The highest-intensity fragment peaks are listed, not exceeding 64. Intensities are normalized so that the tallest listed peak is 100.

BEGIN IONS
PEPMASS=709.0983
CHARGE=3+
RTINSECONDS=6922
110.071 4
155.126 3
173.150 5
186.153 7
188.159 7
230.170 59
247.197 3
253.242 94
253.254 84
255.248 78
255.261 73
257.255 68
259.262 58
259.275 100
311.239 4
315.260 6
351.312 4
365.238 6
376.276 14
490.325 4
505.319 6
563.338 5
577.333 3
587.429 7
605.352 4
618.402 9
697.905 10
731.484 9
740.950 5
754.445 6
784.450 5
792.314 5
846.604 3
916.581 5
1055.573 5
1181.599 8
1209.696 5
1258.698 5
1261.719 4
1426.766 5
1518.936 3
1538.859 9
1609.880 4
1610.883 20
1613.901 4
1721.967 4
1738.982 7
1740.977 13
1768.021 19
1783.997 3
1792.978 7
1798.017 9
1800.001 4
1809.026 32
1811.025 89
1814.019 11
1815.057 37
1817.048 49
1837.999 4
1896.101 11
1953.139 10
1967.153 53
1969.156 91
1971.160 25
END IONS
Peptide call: unassigned
Neutral mass: 2124.273 Da

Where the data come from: This one is from Mytilus galloprovincialis. Experimental condition: material: oocytes; multiplexed conditions: seawater control, DMSO 1.5 M, ethylene glycol 1.5 M, each cryoprotectant with flash freezing or monitored slow freezing; fraction: 6. The proteins were cleaved with trypsin. These spectra were measured on LTQ Orbitrap Elite.